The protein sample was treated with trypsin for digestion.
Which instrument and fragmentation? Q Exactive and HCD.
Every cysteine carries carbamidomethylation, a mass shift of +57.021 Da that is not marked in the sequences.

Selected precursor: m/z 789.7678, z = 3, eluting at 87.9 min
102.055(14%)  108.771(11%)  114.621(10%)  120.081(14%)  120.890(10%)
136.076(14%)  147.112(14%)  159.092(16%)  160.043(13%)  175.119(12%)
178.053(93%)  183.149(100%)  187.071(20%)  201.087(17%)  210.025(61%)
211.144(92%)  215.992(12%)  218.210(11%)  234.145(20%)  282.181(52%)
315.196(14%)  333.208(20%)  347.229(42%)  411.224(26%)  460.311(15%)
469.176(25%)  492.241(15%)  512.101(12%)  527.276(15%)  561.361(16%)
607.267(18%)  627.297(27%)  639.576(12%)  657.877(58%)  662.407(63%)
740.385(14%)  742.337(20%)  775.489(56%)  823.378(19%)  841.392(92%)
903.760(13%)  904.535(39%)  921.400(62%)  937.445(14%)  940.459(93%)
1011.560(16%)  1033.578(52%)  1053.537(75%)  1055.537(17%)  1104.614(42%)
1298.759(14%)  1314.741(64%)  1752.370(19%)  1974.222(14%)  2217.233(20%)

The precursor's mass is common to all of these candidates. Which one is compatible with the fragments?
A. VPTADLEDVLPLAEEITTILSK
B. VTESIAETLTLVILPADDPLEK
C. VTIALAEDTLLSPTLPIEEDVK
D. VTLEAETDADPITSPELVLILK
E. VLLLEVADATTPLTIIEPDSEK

A. b and y ions that find a matching peak: 15 for A, 1 for B, 1 for C, 1 for D and 1 for E.

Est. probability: 0.99
Annotated peaks:
102.055  E immonium
147.112  y1
183.149  internal-LP-CO
187.071  internal-AD
201.087  internal-AE
211.144  internal-LP
234.145  y2
282.181  internal-PLA
347.229  y3
411.224  internal-PLAE
460.311  y4
561.361  y5
627.297  internal-PTADLE
657.877  y12++
662.407  y6
775.489  y7
823.378  b8-H2O
841.392  b8
904.535  y8
940.459  b9
1033.578  y9
1053.537  b10
1104.614  y10
1314.741  y12